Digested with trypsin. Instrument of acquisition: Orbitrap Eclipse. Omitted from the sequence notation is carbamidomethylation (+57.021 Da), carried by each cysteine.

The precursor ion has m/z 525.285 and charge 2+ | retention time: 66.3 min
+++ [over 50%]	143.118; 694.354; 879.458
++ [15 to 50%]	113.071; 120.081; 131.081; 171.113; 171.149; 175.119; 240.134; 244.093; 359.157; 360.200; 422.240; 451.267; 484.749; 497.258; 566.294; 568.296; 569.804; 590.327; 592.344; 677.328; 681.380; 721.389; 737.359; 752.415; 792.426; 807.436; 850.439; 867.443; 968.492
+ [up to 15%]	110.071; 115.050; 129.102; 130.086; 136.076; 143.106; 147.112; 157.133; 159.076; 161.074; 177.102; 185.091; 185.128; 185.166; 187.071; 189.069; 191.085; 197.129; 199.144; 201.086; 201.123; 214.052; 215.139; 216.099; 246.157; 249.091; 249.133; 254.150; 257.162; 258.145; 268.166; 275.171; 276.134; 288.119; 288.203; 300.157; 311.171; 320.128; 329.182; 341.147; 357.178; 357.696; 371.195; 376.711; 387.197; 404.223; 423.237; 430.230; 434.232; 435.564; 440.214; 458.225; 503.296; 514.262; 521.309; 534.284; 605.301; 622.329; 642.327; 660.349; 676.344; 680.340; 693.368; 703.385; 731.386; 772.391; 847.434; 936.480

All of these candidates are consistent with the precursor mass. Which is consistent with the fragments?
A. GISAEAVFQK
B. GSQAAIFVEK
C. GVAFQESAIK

Choice A, GISAEAVFQK. Series b and y, matched ions: 12 for A, 1 for B and 1 for C.

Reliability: high, 99%
Labelled peaks:
120.081: imm F
129.102: y1-H2O
130.086: y1-NH3
143.118: a2
147.112: y1
171.113: b2
240.134: b3-H2O
257.162: y2-H2O
258.145: b3
275.171: y2
288.119: int. SAE
300.157: int. EAV
311.171: b4-H2O
329.182: b4
359.157: int. SAEA
371.195: int. AEAV
422.240: y3
430.230: a5
440.214: b5-H2O
458.225: b5
503.296: y4-H2O
521.309: y4
592.344: y5
703.385: y6-H2O
721.389: y6
792.426: y7
879.458: y8
Probable second peptide in the scan: GGEIQDYLR (2+), giving b2 115.050, y1 175.119, b3 244.093, y2 288.203, b4 357.178, y3 451.267, y4 566.294, y5 694.354, y6 807.436, y7 936.480